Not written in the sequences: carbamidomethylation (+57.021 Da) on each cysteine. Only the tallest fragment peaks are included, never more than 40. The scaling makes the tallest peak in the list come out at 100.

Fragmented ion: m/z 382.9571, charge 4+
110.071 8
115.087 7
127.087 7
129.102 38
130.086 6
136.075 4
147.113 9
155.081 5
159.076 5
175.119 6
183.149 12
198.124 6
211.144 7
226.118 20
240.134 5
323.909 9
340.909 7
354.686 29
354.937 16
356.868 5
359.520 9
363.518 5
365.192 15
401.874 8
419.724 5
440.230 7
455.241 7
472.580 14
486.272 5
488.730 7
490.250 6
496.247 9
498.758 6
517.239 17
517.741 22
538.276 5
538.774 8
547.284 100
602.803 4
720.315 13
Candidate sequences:
1. LPPQPSAAHQGRGGR	99%
Modified residues: none; Formula: C64H105N25O19; Calculated mass: 1527.8019 Da; Error: -1.7 ppm; Cleavages seen: 7 of 14
Explained peaks:
H immonium 110.071
internal SA 159.076
y1 175.119
a2 183.149
internal PQ-CO 198.124
b2 211.144
internal PQ 226.118
y14^4 354.686
y14^4+i 354.937
y11^3 365.192
y8^2 419.724
y13^3 440.230
y9^2 455.241
y14^3 472.580
y10-NH3^2 490.250
y10^2 498.758
y11-H2O^2 538.276
y11-NH3^2 538.774
y11^2 547.284
y12-NH3^2 602.803

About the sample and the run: Conditions of this sample: run type: standard. Spectra were acquired by HCD fragmentation. Sample: chemically synthesised peptides.